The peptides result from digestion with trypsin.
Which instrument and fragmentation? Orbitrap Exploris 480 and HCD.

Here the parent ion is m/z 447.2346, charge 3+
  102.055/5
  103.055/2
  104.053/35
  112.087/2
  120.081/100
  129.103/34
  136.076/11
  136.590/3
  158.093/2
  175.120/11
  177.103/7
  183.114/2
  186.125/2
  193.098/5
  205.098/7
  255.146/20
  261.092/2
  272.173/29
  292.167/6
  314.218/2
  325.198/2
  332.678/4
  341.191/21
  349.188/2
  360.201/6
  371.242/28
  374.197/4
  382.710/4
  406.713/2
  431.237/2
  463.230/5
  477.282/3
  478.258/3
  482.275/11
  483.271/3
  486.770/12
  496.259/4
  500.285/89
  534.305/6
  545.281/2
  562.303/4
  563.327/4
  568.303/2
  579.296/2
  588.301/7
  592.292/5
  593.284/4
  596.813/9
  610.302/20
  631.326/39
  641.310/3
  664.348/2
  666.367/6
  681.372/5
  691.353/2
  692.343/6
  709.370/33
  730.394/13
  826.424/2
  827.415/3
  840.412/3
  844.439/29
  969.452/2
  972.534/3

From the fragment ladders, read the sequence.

Precursor record: m/z 447.2346 | charge 3+ | neutral mass 1338.682 Da.

The y series goes from the C-terminus, and its starting value is water plus a proton (19.018):
y1 175.120: +156.102 = R
y2 272.173: +97.053 = P
y3 371.242: +99.069 = V
y4 500.285: +129.043 = E
y5 631.326: +131.041 = M
y6 730.394: +99.068 = V
y7 844.439: +114.045 = N
y8 972.534: +128.095 = K
Spacing between the final y ion and MH+: 367.16 = an unread stretch

Reading from the N-terminal end, the b series starts at a proton (1.007):
b2 205.098: +204.091 = a gap that may be F + G (this step gives no order)
b4 496.259: +291.161 = a gap that may be K + Y (this step gives no order)
b5 610.302: +114.043 = N
b6 709.370: +99.068 = V
b7 840.412: +131.042 = M
b8 969.452: +129.040 = E
Remaining mass between the last b ion and MH+ - H2O: 352.23 = an unread stretch

Between the cleavages of b 205.098 and y 972.534, by the precursor mass: 163.06 = Y

Combined: <204.091>YKNVMEVPR. These steps give only the mass of each gap.

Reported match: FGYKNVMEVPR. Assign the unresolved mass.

FG weighs 204.090, for the gap of 204.091.
Total: 1338.675 Da calculated, 1338.682 Da from the precursor.

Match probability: 0.99
Fragment annotation: 120.081 [immonium F], 500.285 [y4], 631.326 [y5], 104.053 [immonium M], 709.370 [b6], 844.439 [y7], 272.173 [y2], 371.242 [y3], 610.302 [b5], 255.146 [y2-NH3], 730.394 [y6], 486.770 [y8++], 482.275 [y4-H2O], 175.120 [y1], 136.076 [immonium Y], 596.813 [y10++], 177.103 [a2], 205.098 [b2], 588.301 [y10-NH3++], 692.343 [b6-NH3], 292.167 [int(YK)], 463.230 [int(GYKN)], 592.292 [b5-H2O], 102.055 [immonium E], 681.372 [a6], 496.259 [b4], 840.412 [b7], 478.258 [y8-NH3++], 972.534 [y8], 827.415 [y7-NH3], 136.590 [y2++], 969.452 [b8], 261.092 [int(ME)], 568.303 [y9++], 186.125 [y3++], 691.353 [b6-H2O], 349.188 [int(GYK)], 826.424 [y7-H2O], 112.087 [immonium R-NH3], 158.093 [y1-NH3]